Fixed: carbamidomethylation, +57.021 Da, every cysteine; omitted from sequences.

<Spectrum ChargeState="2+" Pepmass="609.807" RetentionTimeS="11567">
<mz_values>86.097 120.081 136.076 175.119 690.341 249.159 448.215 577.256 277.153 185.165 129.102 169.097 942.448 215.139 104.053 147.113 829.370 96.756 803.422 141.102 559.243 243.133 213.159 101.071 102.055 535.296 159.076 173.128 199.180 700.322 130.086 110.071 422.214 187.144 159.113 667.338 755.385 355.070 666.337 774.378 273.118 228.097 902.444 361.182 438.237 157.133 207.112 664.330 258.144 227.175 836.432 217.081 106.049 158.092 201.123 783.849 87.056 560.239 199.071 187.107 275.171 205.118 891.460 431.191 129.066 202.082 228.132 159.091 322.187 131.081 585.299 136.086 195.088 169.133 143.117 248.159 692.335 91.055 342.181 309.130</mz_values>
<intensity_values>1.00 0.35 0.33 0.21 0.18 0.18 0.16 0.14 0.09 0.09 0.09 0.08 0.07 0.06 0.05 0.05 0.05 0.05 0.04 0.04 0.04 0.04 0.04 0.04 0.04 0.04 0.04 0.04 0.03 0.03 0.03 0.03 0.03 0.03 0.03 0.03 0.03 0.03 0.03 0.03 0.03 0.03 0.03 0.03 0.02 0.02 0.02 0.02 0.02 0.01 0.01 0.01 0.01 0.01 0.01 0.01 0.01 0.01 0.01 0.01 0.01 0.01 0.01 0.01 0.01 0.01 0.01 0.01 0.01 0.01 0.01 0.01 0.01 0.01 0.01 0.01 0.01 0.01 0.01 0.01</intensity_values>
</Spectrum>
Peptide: IYIEDFYQK
Match probability: 0.99
Also possible: n/a
Mods: none
Molecular formula: C59H83N11O17
Intensity explained: 55%
Bonds covered: 7 of 8
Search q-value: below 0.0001
Observed mass: 1217.599 Da
Fragment annotation: 147.113 y1, 275.171 y2, 438.237 y3, 585.299 y4, 700.322 y5, 829.370 y6, 942.448 y7, 277.153 b2, 129.102 y1-H2O, 130.086 y1-NH3, 258.144 y2-NH3, 249.159 a2, 215.139 int IE-CO, 243.133 int IE, 86.097 immonium L/I, 101.071 immonium Q, 102.055 immonium E, 120.081 immonium F, 136.076 immonium Y
Probable co-eluting peptide: ASSLNSNDSFILESADR/3 at m/z 609.29, with 159.076 b2, 175.119 y1, 361.182 y3, 448.215 y4, 577.256 y5, 690.341 y6, 803.422 y7

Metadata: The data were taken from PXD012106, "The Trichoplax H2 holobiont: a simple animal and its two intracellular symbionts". Origin (species): Trichoplax sp. H2. Sample conditions: material: whole animals. Digestion: trypsin. MS2 spectra: HCD, acquired on Q Exactive.